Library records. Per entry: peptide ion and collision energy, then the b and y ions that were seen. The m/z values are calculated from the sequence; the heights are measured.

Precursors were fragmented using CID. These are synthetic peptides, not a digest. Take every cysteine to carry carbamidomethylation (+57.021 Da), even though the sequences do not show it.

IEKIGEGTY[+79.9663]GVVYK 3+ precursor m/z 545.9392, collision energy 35
243.134 | 21.0 [b2] / 310.176 | 8.0 [y2] / 335.692 | 2.0 [b6 2+] / 364.203 | 1.0 [b7 2+] / 371.229 | 3.0 [b3] / 404.686 | 1.0 [y6 2+] / 409.245 | 7.0 [y3] / 414.727 | 27.0 [b8 2+]
455.210 | 11.0 [y7 2+] / 484.313 | 29.0 [b4] / 508.313 | 9.0 [y4] / 536.242 | 3.0 [b9 2+] / 564.752 | 1.0 [b10 2+] / 565.334 | 9.0 [y5] / 576.752 | 8.0 [y10 2+] / 614.286 | 2.0 [b11 2+]
633.294 | 16.0 [y11 2+] / 663.821 | 3.0 [b12 2+] / 670.377 | 10.0 [b6] / 697.342 | 100.0 [y12 2+] / 727.398 | 4.0 [b7] / 745.352 | 10.0 [b13 2+] / 761.863 | 77.0 [y13 2+] / 808.364 | 9.0 [y6]
909.412 | 2.0 [y7] / 966.433 | 3.0 [y8]

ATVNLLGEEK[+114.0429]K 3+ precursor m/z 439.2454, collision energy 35
173.092 | 11.0 [b2] / 195.129 | 1.0 [y2 2+] / 324.172 | 2.0 [y4 2+] / 352.682 | 21.0 [y5 2+] / 386.203 | 2.0 [b4] / 389.251 | 3.0 [y2] / 409.224 | 10.0 [y6 2+] / 465.766 | 3.0 [y7 2+]
499.287 | 8.0 [b5] / 518.293 | 6.0 [y3] / 522.788 | 23.0 [y8 2+] / 572.322 | 100.0 [y9 2+] / 585.312 | 1.0 [b10 2+] / 612.372 | 2.0 [b6] / 622.846 | 18.0 [y10 2+] / 647.336 | 3.0 [y4]
704.357 | 21.0 [y5] / 817.441 | 2.0 [y6]

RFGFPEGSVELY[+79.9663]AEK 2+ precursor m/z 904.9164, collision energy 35
276.155 | 2.0 [y2] / 304.177 | 9.0 [b2] / 347.193 | 9.0 [y3] / 361.198 | 5.0 [b3] / 396.195 | 5.0 [b7 2+] / 439.711 | 4.0 [b8 2+] / 466.212 | 6.0 [y7 2+] / 489.246 | 5.0 [b9 2+]
508.267 | 50.0 [b4] / 509.728 | 13.0 [y8 2+] / 538.239 | 3.0 [y9 2+] / 553.767 | 9.0 [b10 2+] / 590.222 | 31.0 [y4] / 602.760 | 8.0 [y10 2+] / 605.319 | 15.0 [b5] / 610.309 | 9.0 [b11 2+]
651.287 | 12.0 [y11 2+] / 703.306 | 37.0 [y5] / 724.821 | 12.0 [y12 2+] / 731.824 | 26.0 [b12 2+] / 734.362 | 58.0 [b6] / 753.332 | 15.0 [y13 2+] / 767.342 | 26.0 [b13 2+] / 791.383 | 31.0 [b7]
826.866 | 19.0 [y14 2+] / 831.864 | 41.0 [b14 2+] / 832.349 | 32.0 [y6] / 878.416 | 100.0 [b8] / 931.417 | 20.0 [y7] / 977.484 | 46.0 [b9] / 1018.449 | 19.0 [y8] / 1075.471 | 43.0 [y9]
1106.526 | 71.0 [b10] / 1204.513 | 18.0 [y10] / 1219.611 | 40.0 [b11] / 1301.566 | 43.0 [y11] / 1448.635 | 5.0 [y12] / 1462.640 | 23.0 [b12] / 1505.656 | 21.0 [y13] / 1533.677 | 17.0 [b13]
1662.720 | 34.0 [b14]

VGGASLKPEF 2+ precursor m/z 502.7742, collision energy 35
157.097 | 11.0 [b2] / 166.086 | 28.0 [y1] / 214.119 | 17.0 [b3] / 285.156 | 29.0 [b4] / 295.129 | 2.0 [y2] / 307.187 | 5.0 [b7 2+] / 317.184 | 1.0 [y5 2+] / 355.713 | 9.0 [b8 2+]
360.700 | 4.0 [y6 2+] / 372.188 | 12.0 [b5] / 392.182 | 59.0 [y3] / 396.219 | 11.0 [y7 2+] / 420.235 | 31.0 [b9 2+] / 424.729 | 6.0 [y8 2+] / 453.240 | 11.0 [y9 2+] / 485.272 | 62.0 [b6]
520.277 | 53.0 [y4] / 613.367 | 39.0 [b7] / 633.361 | 49.0 [y5] / 710.420 | 6.0 [b8] / 720.393 | 100.0 [y6] / 791.430 | 10.0 [y7] / 839.462 | 59.0 [b9] / 848.451 | 39.0 [y8]
905.473 | 26.0 [y9]

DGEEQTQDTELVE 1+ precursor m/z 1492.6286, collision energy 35
788.306 | 5.0 [b7] / 833.389 | 1.0 [y7] / 903.333 | 5.0 [b8] / 934.436 | 2.0 [y8] / 1004.380 | 8.0 [b9] / 1133.423 | 21.0 [b10] / 1246.507 | 43.0 [b11] / 1345.575 | 100.0 [b12]

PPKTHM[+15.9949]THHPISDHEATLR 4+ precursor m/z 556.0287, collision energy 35
175.119 | 4.5 [y1] / 288.203 | 4.5 [y2] / 323.208 | 6.8 [b3] / 354.679 | 2.3 [b6 2+] / 363.698 | 43.2 [y6 2+] / 380.200 | 4.5 [y10 3+] / 389.251 | 13.6 [y3] / 394.194 | 2.3 [b10 3+]
421.212 | 4.5 [y7 2+] / 425.886 | 18.2 [y11 3+] / 431.889 | 6.8 [b11 3+] / 460.288 | 81.8 [y4] / 460.900 | 22.7 [b12 3+] / 464.728 | 18.2 [y8 2+] / 471.573 | 13.6 [y12 3+] / 473.732 | 18.2 [b8 2+]
499.242 | 13.6 [b13 3+] / 505.255 | 9.1 [y13 3+] / 521.270 | 18.2 [y9 2+] / 542.261 | 36.4 [b9 2+] / 544.928 | 15.9 [b14 3+] / 561.314 | 15.9 [b5] / 569.796 | 52.3 [y10 2+] / 587.942 | 59.1 [b15 3+]
589.330 | 68.2 [y5] / 590.788 | 22.7 [b10 2+] / 599.953 | 11.4 [y15 3+] / 611.621 | 27.3 [b16 3+] / 633.636 | 27.3 [y16 3+] / 638.326 | 18.2 [y11 2+] / 645.304 | 4.5 [b17 3+] / 647.330 | 6.8 [b11 2+]
676.334 | 34.1 [y17 3+] / 682.999 | 4.5 [b18 3+] / 690.846 | 4.5 [b12 2+] / 706.855 | 6.8 [y12 2+] / 708.350 | 4.5 [b6] / 708.685 | 100.0 [y18 3+] / 726.389 | 18.2 [y6] / 748.359 | 72.7 [b13 2+]
757.379 | 4.5 [y13 2+] / 809.397 | 2.3 [b7] / 816.889 | 11.4 [b14 2+] / 830.897 | 4.5 [y14 2+] / 841.416 | 4.5 [y7] / 928.448 | 18.2 [y8] / 946.456 | 6.8 [b8] / 1041.532 | 2.3 [y9]
1138.585 | 6.8 [y10]

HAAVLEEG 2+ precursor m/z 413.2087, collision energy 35
205.082 | 12.0 [y2] / 246.650 | 1.0 [b5 2+] / 311.171 | 17.0 [b6 2+] / 334.124 | 4.0 [y3] / 375.693 | 100.0 [b7 2+] / 379.209 | 7.0 [b4] / 447.209 | 2.0 [y4] / 492.293 | 20.0 [b5]
621.336 | 49.0 [b6] / 750.378 | 2.0 [b7]

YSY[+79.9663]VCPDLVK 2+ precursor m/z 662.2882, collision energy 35
246.181 | 6.0 [y2] / 251.103 | 9.0 [b2] / 359.265 | 11.0 [y3] / 474.292 | 4.0 [y4] / 494.132 | 38.0 [b3] / 537.240 | 4.0 [y8 2+] / 571.345 | 92.0 [y5] / 580.757 | 30.0 [y9 2+]
593.201 | 46.0 [b4] / 731.376 | 100.0 [y6] / 753.231 | 27.0 [b5] / 830.444 | 73.0 [y7] / 850.284 | 2.0 [b6] / 965.311 | 13.0 [b7] / 1073.474 | 61.0 [y8] / 1078.395 | 10.0 [b8]
1160.506 | 15.0 [y9] / 1177.464 | 18.0 [b9]

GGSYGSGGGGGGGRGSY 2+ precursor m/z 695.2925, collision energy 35
269.113 | 2.0 [y2] / 326.135 | 3.0 [y3] / 365.146 | 9.0 [b4] / 422.167 | 8.0 [b5] / 482.236 | 7.0 [y4] / 484.713 | 4.0 [y12 2+] / 509.199 | 6.0 [b6] / 513.223 | 12.0 [y13 2+]
532.729 | 12.0 [b14 2+] / 539.257 | 19.0 [y5] / 561.240 | 6.0 [b15 2+] / 566.221 | 9.0 [b7] / 594.755 | 41.0 [y14 2+] / 596.279 | 99.0 [y6] / 604.756 | 77.0 [b16 2+] / 623.242 | 30.0 [b8]
638.271 | 10.0 [y15 2+] / 653.300 | 37.0 [y7] / 666.782 | 3.0 [y16 2+] / 680.263 | 4.0 [b9] / 710.322 | 42.0 [y8] / 737.285 | 3.0 [b10] / 767.343 | 49.0 [y9] / 794.306 | 4.0 [b11]
824.365 | 75.0 [y10] / 851.328 | 3.0 [b12] / 881.386 | 100.0 [y11] / 908.349 | 2.0 [b13] / 968.418 | 63.0 [y12] / 1025.439 | 89.0 [y13] / 1064.450 | 20.0 [b14] / 1121.472 | 6.0 [b15]
1188.503 | 3.0 [y14] / 1208.504 | 2.0 [b16]

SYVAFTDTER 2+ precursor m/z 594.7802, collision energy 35
175.119 | 6.0 [y1] / 251.103 | 51.2 [b2] / 304.162 | 7.1 [y2] / 350.171 | 54.8 [b3] / 384.680 | 2.4 [y6 2+] / 405.209 | 7.1 [y3] / 420.198 | 1.2 [y7 2+] / 421.208 | 36.9 [b4]
469.733 | 22.6 [y8 2+] / 520.236 | 32.2 [y4] / 551.264 | 10.7 [y9 2+] / 568.277 | 33.3 [b5] / 621.284 | 67.9 [y5] / 669.324 | 15.5 [b6] / 768.352 | 89.3 [y6] / 784.351 | 4.8 [b7]
839.389 | 100.0 [y7] / 885.399 | 3.6 [b8] / 938.458 | 52.4 [y8] / 1014.441 | 8.3 [b9]